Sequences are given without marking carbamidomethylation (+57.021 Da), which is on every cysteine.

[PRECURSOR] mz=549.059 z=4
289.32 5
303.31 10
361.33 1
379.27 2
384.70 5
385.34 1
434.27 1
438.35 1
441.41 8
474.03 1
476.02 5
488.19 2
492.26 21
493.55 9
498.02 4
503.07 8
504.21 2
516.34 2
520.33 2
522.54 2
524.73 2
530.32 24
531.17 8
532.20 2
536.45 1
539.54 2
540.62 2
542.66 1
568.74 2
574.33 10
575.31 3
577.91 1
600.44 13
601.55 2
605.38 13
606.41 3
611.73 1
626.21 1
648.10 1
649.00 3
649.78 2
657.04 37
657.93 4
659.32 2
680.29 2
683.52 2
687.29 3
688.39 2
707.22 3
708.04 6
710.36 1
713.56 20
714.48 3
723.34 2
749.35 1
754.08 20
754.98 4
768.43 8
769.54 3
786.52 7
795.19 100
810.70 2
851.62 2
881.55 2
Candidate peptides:
- HLQIIYLINHNFLQEVAK | almost certain, 99%
PTMs: none | Measured neutral mass: 2192.207 Da
Annotation:
303.31: b5^2
441.41: b7^2
492.26: b4
503.07: b12^3
530.32: y13^3
574.33: y5
575.31: y5 13C
600.44: y10^2
605.38: b5
606.41: b5 13C
657.04: y11^2
687.29: y6
713.56: y12^2
754.08: b12^2
768.43: b6
769.54: b6 13C
795.19: y13^2
881.55: b7

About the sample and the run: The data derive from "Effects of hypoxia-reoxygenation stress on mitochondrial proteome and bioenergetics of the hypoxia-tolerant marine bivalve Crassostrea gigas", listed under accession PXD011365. Taxon: Magallana gigas. Conditions of this sample: material: gill mitochondria; extract: phosphoprotein-enriched mitochondrial proteins. Cleaved with trypsin. Low-resolution MS/MS; allow 0.5 m/z on fragment masses.